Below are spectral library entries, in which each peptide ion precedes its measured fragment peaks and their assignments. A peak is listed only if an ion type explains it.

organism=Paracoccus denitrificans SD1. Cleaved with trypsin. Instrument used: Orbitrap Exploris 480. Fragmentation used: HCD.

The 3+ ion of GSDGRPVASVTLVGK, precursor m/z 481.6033
117.066	57	a2
127.050	16	b2-H2O
129.102	40	y1-H2O
130.086	17	y1-NH3
143.118	14	internal VA-CO
145.061	54	b2
147.113	33	y1
171.113	26	internal VA
185.165	38	internal LV-CO
186.123	15	y2-H2O
187.108	11	y2-NH3
187.144	17	internal TL-CO
204.134	81	y2
213.160	14	internal LV
215.139	18	internal TL
242.077	10	b3-H2O
303.202	60	y3
416.287	24	y4
473.205	10	b5
475.599	11	prec-H2O+++
517.335	77	y5
592.361	52	y12++
616.400	16	y6
640.872	10	y13-H2O++
641.357	10	y13-NH3++
649.874	100	y13++
669.328	14	b7
703.437	26	y7
740.367	17	b8
774.473	16	y8
809.386	15	b9-H2O
827.402	21	b9
Est. probability: 0.99

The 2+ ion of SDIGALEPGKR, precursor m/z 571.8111
86.097	100	L/I immonium
175.071	8	a2
175.119	15	y1
201.123	4	internal DI-CO
203.066	19	b2
229.118	3	internal DI
242.150	8	internal IGA
243.133	1	internal LE
283.176	1	internal PGK
288.155	3	a3
298.138	1	b3-H2O
316.151	5	b3
350.210	3	y6++
355.161	3	b4-H2O
371.192	3	internal GALE
373.172	9	b4
385.730	5	y7++
414.240	19	y8++
416.212	5	a5
426.198	5	b5-H2O
440.259	5	y4-NH3
444.209	12	b5
457.288	60	y4
470.783	21	y9++
528.295	4	y10++
539.285	2	b6-H2O
557.292	2	b6
562.809	1	prec-H2O++
568.318	3	y5-H2O
586.331	24	y5
686.336	1	b7
699.414	41	y6
770.449	21	y7
827.472	79	y8
940.562	8	y9
Est. probability: 0.99